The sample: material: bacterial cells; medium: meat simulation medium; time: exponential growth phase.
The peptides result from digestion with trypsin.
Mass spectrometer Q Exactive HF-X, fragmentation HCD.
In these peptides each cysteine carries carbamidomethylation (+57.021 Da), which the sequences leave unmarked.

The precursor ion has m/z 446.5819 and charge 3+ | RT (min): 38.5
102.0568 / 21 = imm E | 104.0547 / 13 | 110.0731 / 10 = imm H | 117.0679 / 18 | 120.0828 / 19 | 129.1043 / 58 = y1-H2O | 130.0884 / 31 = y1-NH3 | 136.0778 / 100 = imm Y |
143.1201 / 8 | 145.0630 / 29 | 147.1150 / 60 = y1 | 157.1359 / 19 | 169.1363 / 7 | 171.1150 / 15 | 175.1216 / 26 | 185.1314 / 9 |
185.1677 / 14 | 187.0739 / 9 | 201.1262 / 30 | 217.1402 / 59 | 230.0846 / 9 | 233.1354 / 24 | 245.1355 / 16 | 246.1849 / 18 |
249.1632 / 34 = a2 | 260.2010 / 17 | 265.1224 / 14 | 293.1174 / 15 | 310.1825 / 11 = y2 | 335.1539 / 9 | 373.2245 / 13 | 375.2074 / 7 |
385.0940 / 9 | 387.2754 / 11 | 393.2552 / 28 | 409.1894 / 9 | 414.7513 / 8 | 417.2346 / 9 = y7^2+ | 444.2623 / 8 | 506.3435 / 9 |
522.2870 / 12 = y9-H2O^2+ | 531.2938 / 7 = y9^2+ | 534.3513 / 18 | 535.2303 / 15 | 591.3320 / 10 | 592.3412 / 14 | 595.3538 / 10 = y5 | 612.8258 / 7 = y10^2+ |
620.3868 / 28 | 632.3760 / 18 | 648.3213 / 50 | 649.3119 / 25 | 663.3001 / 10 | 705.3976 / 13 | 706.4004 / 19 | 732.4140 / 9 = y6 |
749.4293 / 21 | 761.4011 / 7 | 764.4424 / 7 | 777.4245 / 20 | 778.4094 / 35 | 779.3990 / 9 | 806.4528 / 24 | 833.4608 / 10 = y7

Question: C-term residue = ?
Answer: K = lysine.

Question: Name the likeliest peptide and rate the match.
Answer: LYEVTHTALYK
Probability: 99%
Also possible: none
Another precursor seems to contribute: SGENIFVK [z=2] - 145.0630 -> b2, 246.1849 -> y2, 393.2552 -> y3, 506.3435 -> y4, 620.3868 -> y5, 749.4293 -> y6, 806.4528 -> y7